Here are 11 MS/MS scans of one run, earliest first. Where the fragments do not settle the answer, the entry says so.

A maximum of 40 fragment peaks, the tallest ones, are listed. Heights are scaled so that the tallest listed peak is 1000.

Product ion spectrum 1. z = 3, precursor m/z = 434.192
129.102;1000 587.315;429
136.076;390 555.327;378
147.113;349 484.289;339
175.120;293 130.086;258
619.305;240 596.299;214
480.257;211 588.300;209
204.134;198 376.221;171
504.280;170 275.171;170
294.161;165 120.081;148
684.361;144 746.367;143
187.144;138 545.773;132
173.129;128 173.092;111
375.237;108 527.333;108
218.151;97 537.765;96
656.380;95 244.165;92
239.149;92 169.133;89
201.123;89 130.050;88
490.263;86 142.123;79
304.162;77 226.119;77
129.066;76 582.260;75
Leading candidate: M(+15.99)DEANHPDSIR (0.90)
Peak identities:
  175.120 y1
  294.161 y5 2+
  375.237 y3
  490.263 y4
  587.315 y5

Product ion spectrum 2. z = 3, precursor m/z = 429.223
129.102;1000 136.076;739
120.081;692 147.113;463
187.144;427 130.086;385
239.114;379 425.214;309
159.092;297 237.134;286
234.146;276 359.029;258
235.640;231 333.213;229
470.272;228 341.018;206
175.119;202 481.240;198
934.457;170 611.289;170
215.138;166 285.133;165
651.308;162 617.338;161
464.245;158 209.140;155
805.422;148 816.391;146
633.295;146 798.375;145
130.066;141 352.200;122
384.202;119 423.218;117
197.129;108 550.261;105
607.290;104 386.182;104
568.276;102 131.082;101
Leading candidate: HTIESTFHVSK (0.99)
Peak identities:
  120.081 F immonium
  129.102 y1-H2O
  130.086 y1-NH3
  147.113 y1
  187.144 int(TI-CO)
  197.129 int(TI-H2O)
  209.140 int(HV-CO)
  215.138 int(TI)
  234.146 y2
  235.640 y4 2+
  237.134 int(HV)
  239.114 b2
  285.133 int(FH)
  333.213 y3
  352.200 b3
  384.202 int(FHV)
  386.182 int(TFH)
  423.218 p-H2O 3+
  470.272 y4
  481.240 b4
  550.261 b5-H2O
  568.276 b5
  617.338 y5
  651.308 b6-H2O
  798.375 b7-H2O
  805.422 y7
  816.391 b7
  934.457 y8

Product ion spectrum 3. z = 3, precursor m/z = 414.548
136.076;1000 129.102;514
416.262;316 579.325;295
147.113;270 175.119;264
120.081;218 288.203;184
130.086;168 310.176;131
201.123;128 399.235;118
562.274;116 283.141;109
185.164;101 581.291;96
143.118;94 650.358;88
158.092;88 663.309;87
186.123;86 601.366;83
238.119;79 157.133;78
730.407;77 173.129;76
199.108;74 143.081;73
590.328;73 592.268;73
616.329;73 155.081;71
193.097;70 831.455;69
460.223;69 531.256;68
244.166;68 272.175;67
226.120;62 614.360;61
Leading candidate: NKEYGAYQLR (0.98)
Peak identities:
  136.076 Y immonium
  158.092 y1-NH3
  175.119 y1
  226.120 b2-NH3
  288.203 y2
  399.235 y3-NH3
  416.262 y3
  579.325 y4
  592.268 b5
  650.358 y5
  663.309 b6

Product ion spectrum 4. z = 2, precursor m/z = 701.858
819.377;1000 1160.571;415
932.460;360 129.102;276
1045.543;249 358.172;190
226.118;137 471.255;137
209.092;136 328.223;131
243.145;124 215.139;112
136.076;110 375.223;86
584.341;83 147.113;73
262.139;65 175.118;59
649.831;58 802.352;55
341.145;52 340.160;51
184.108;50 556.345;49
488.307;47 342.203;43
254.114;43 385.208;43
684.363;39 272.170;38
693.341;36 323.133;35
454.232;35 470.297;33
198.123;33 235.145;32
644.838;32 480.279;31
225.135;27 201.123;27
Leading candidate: NKDILPNTNMSR (0.99)
Peak identities:
  175.118 y1
  225.135 b2-H2O
  226.118 b2-NH3
  243.145 b2
  340.160 b3-H2O
  341.145 b3-NH3
  342.203 int(DIL)
  358.172 b3
  454.232 b4-NH3
  470.297 int(KDIL)
  471.255 b4
  556.345 a5
  584.341 b5
  644.838 y11 2+
  693.341 p-NH3 2+
  802.352 y7-NH3
  819.377 y7
  932.460 y8
  1045.543 y9
  1160.571 y10

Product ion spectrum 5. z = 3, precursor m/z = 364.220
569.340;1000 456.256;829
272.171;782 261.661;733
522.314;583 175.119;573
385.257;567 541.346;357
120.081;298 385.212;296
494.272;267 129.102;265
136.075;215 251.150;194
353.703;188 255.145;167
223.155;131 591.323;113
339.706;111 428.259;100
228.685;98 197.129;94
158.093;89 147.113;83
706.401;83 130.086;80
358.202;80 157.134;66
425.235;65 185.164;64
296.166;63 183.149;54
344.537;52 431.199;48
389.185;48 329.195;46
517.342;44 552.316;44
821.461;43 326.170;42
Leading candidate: RIDALHLPR (0.99)
Peak identities:
  158.093 y1-NH3
  175.119 y1
  223.155 int(LH-CO)
  251.150 int(LH)
  255.145 y2-NH3
  261.661 y4 2+
  272.171 y2
  353.703 b6 2+
  385.257 y3
  428.259 a4
  456.256 b4
  522.314 y4
  541.346 a5
  552.316 b5-NH3
  569.340 b5
  706.401 b6
  821.461 y7

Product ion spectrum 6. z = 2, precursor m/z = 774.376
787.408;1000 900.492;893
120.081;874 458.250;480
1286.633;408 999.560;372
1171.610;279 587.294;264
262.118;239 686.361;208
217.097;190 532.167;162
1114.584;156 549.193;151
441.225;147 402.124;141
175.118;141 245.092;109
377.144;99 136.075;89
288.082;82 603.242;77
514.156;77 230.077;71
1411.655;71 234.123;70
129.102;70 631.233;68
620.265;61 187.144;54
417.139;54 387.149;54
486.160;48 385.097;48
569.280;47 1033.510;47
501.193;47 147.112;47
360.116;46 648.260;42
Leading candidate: FNDGDVITVEPWR (0.98)
Peak identities:
  120.081 F immonium
  175.118 y1
  230.077 int(ND)
  234.123 a2
  245.092 b2-NH3
  262.118 b2
  288.082 int(DGD)
  360.116 b3-NH3
  377.144 b3
  387.149 int(DGDV)
  402.124 int(NDGD)
  417.139 b4-NH3
  441.225 y3-NH3
  458.250 y3
  532.167 b5-NH3
  549.193 b5
  569.280 y4-H2O
  587.294 y4
  620.265 a6
  631.233 b6-NH3
  648.260 b6
  686.361 y5
  787.408 y6
  900.492 y7
  999.560 y8
  1114.584 y9
  1171.610 y10
  1286.633 y11

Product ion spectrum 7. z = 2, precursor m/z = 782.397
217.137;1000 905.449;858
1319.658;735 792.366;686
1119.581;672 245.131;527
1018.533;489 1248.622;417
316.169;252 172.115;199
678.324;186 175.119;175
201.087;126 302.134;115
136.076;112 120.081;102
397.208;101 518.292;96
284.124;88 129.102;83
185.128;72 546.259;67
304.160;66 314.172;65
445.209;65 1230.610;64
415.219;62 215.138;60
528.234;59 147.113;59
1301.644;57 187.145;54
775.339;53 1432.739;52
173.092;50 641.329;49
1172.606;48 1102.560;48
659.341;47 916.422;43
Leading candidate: MLAETLLNC(+57.02)TLER (0.99)
Peak identities:
  173.092 int(AE-CO)
  175.119 y1
  185.128 int(LA)
  187.145 int(TL-CO)
  201.087 int(AE)
  215.138 int(TL)
  217.137 a2
  245.131 b2
  284.124 int(AET-H2O)
  302.134 int(AET)
  304.160 y2
  314.172 int(LAE)
  316.169 b3
  415.219 int(LAET)
  445.209 b4
  518.292 y4
  546.259 b5
  641.329 b6-H2O
  659.341 b6
  678.324 y5
  775.339 y6-NH3
  792.366 y6
  905.449 y7
  1018.533 y8
  1102.560 y9-NH3
  1119.581 y9
  1230.610 y10-H2O
  1248.622 y10
  1301.644 y11-H2O
  1319.658 y11
  1432.739 y12

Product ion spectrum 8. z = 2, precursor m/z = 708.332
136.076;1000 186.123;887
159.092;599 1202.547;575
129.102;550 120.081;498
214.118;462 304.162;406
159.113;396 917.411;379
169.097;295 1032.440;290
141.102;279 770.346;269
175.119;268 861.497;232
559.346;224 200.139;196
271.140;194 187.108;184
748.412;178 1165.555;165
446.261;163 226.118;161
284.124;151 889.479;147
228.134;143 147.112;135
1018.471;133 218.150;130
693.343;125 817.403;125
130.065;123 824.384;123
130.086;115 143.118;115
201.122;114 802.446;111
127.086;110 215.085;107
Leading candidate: NVGLDFGFFDER (0.99)
Peak identities:
  120.081 F immonium
  175.119 y1
  186.123 a2
  214.118 b2
  271.140 b3
  304.162 y2
  770.346 y6
  917.411 y7
  1032.440 y8
  1202.547 y10

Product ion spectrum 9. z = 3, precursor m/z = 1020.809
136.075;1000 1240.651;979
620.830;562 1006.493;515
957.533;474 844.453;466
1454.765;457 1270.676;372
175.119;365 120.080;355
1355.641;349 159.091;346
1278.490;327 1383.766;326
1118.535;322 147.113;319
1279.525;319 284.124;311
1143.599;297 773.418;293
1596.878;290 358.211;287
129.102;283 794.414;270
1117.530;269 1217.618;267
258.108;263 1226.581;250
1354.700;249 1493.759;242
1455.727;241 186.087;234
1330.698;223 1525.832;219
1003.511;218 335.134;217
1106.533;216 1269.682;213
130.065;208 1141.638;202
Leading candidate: YGNLFDM(+15.99)YEEITDVNPGELANEINGVK (0.90)
Peak identities:
  120.080 F immonium
  129.102 y1-H2O
  136.075 Y immonium
  147.113 y1
  186.087 int(AN)
  284.124 int(PGE)
  335.134 b3
  620.830 y12 2+
  773.418 y7
  844.453 y8
  957.533 y9
  1143.599 y11
  1240.651 y12
  1278.490 b10
  1354.700 y13

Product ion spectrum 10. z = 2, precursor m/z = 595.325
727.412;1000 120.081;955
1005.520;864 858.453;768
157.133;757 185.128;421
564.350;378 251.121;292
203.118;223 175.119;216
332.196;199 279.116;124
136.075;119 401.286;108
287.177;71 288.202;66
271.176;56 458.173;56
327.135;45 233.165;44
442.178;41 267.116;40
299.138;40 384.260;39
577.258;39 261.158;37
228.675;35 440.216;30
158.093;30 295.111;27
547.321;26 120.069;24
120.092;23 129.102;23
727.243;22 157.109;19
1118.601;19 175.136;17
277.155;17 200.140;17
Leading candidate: ALFMYYLLR (0.50) / AIFMYYLLR (0.50)
Peak identities for the leading candidate:
  120.081 F immonium
  136.075 Y immonium
  157.109 y1-H2O
  157.133 a2
  158.093 y1-NH3
  175.119 y1
  185.128 b2
  233.165 int(LF-CO)
  251.121 int(FM-CO)
  261.158 int(LF)
  267.116 int(MY-CO)
  271.176 y2-NH3
  277.155 int(YL)
  279.116 int(FM)
  288.202 y2
  295.111 int(MY)
  299.138 int(YY-CO)
  327.135 int(YY)
  332.196 b3
  384.260 y3-NH3
  401.286 y3
  440.216 int(YYL)
  442.178 int(FMY)
  458.173 int(MYY)
  547.321 y4-NH3
  564.350 y4
  727.412 y5
  858.453 y6
  1005.520 y7
  1118.601 y8

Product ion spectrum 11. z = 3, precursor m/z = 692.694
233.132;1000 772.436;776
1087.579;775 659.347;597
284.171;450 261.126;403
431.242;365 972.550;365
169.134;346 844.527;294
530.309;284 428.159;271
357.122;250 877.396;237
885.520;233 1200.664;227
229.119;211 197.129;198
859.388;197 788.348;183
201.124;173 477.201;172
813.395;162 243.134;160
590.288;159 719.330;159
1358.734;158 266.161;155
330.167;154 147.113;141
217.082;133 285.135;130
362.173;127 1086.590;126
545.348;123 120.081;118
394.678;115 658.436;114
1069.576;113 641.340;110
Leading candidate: M(+15.99)LTDLESAINSLIEVFHK (0.99)
Peak identities:
  120.081 F immonium
  147.113 y1
  197.129 b2-CH4SO
  201.124 int(SL)
  217.082 int(TD)
  229.119 int(DL)
  233.132 a2
  243.134 int(LE)
  261.126 b2
  266.161 y2-H2O
  284.171 y2
  285.135 int(FH)
  330.167 int(LTD)
  362.173 b3
  431.242 y3
  477.201 b4
  530.309 y4
  590.288 b5
  641.340 y5-H2O
  659.347 y5
  719.330 b6
  772.436 y6
  788.348 b7-H2O
  813.395 b8-CH4SO
  859.388 b8-H2O
  877.396 b8
  885.520 y7
  972.550 y8
  1069.576 y9-NH3
  1086.590 y9

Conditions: Enzyme used for proteolysis: trypsin. Spectra from Q Exactive HF, fragmentation method HCD.